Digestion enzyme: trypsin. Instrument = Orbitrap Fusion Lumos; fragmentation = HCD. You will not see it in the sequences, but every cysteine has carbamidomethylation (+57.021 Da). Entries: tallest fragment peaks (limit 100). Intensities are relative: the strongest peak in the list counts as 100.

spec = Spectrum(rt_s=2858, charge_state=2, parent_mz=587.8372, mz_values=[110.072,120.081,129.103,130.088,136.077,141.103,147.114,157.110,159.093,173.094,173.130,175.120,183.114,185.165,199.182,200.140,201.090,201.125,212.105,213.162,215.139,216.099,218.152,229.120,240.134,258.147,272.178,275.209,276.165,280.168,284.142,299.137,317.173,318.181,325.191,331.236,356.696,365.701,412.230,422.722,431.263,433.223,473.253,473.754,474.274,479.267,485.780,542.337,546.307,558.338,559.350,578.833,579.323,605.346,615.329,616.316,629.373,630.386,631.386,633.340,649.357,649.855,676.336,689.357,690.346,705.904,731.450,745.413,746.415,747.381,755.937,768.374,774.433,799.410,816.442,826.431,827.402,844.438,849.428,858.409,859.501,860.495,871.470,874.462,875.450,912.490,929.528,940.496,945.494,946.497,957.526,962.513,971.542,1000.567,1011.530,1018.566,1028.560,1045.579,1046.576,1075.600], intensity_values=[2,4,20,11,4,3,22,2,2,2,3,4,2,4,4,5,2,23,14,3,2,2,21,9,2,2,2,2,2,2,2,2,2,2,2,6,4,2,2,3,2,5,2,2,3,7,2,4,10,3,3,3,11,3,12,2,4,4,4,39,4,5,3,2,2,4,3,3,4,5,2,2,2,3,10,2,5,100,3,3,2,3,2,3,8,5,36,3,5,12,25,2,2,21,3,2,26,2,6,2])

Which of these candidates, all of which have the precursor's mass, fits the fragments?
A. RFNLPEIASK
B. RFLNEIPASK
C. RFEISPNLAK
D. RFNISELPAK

C; RFEISPNLAK.

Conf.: 99%
Labelled peaks:
m/z 844.438: b7+
m/z 633.340: b5+
m/z 929.528: a8+
m/z 1028.560: b9+
m/z 957.526: b8+
m/z 201.125: y2-NH3+
m/z 147.114: y1+
m/z 218.152: y2+
m/z 1000.567: a9+
m/z 129.103: y1-H2O+
m/z 212.105: int PN
m/z 615.329: b5-H2O+
m/z 130.088: y1-NH3+
m/z 579.323: parent-NH3++
m/z 546.307: b4+
m/z 816.442: a7+
m/z 479.267: b8++
m/z 331.236: y3+
m/z 433.223: b3+
m/z 200.140: y2-H2O+
m/z 542.337: y5+
m/z 356.696: b6-H2O++
m/z 120.081: immonium F
m/z 422.722: b7++
m/z 1011.530: b9-NH3+
m/z 605.346: a5+
m/z 578.833: parent-H2O++
m/z 940.496: b8-NH3+
m/z 317.173: b5++
m/z 616.316: b5-NH3+
m/z 826.431: b7-H2O+
m/z 1018.566: y9+
m/z 325.191: int PNL
m/z 365.701: b6++
m/z 299.137: int SPN